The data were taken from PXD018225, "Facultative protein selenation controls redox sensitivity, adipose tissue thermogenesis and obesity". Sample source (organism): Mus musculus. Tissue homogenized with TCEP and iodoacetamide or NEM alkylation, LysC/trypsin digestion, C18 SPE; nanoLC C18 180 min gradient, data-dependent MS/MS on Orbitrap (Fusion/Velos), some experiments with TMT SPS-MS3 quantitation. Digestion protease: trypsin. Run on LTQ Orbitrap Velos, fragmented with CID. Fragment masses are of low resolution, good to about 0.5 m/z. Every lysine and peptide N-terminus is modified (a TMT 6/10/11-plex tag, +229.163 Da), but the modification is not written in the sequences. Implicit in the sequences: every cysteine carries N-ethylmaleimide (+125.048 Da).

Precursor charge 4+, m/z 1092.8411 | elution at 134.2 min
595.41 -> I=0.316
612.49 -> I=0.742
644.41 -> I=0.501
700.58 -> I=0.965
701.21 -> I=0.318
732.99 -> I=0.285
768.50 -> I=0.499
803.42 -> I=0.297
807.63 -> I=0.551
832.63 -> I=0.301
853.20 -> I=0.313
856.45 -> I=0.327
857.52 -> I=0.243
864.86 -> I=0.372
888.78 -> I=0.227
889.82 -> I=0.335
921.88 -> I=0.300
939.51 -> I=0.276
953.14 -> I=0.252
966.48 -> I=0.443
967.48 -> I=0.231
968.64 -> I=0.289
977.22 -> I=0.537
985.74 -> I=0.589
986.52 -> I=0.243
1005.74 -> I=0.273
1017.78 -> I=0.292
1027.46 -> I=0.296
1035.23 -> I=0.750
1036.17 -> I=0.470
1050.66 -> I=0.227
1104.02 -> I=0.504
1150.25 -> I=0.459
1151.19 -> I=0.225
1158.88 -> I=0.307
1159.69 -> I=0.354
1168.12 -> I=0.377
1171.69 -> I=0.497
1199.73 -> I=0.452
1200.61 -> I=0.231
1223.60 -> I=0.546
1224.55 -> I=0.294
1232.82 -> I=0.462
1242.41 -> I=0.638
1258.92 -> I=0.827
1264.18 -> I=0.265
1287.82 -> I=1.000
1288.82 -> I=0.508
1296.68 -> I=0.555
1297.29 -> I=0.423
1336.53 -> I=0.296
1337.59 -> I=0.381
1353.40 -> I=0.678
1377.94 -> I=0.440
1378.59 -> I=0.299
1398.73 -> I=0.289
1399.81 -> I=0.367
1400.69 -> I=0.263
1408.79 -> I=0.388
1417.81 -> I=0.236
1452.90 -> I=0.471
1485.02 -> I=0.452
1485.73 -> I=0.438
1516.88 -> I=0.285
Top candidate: LHDEEIQELQAQIQEQHVQIDVDVSKPDLTAALR isolated at M+1
Probability: 0.50
Other possibilities: LHDEEIQELQAQIQEQHVQ[+0.9840]IDVDVSKPDLTAALR (prob. 0.25); LHDEEIQELQAQIQEQ[+0.9840]HVQIDVDVSKPDLTAALR (prob. 0.10)
Protein match: Vimentin (Vim, P20152)
Taxon: Mus musculus
Precursor neutral mass: 4367.335 Da (M+1 peak)
Explained peaks under the best match:
595.41 → b3
612.49 → b8(2+)
644.41 → y6
732.99 → b10(2+)
768.50 → b11(2+)
832.63 → b12(2+)
856.45 → y8
921.88 → y15(2+)
953.14 → b14(2+)
966.48 → b6
967.48 → b6 isotope
968.64 → y24(3+)
1017.78 → b15(2+)
1035.23 → y17(2+)
1104.02 → y18(2+)
1150.25 → b17(2+)
1168.12 → y19(2+)
1199.73 → b18(2+)
1223.60 → b8
1224.55 → b8 isotope
1296.68 → y21(2+) or y32(3+)
1336.53 → b9 or y33-18(3+)
1377.94 → b21(2+)
1398.73 → b33(3+)
1399.81 → y11
1400.69 → y11 isotope
1485.02 → b23(2+)